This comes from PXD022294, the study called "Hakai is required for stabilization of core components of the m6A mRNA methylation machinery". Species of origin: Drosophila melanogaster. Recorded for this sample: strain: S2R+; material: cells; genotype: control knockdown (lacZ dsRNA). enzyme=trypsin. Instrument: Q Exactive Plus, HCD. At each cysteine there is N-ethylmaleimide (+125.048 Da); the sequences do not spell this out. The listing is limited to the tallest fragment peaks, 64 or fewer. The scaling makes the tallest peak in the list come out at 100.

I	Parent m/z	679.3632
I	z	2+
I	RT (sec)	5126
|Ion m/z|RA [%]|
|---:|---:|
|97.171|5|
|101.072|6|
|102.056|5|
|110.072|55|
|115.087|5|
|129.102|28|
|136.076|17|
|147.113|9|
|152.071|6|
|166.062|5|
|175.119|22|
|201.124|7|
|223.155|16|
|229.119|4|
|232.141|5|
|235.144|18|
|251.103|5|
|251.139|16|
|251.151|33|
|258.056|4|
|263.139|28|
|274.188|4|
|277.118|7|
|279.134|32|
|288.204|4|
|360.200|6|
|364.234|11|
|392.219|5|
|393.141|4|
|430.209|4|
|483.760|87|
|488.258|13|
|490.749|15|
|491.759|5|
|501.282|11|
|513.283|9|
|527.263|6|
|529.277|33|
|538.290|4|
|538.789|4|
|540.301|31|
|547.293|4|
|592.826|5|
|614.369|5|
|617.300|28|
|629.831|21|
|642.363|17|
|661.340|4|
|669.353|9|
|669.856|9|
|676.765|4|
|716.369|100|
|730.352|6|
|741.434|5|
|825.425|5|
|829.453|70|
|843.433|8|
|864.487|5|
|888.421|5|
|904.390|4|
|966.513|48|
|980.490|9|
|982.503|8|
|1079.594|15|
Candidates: unidentified
Neutral mass: 1356.712 Da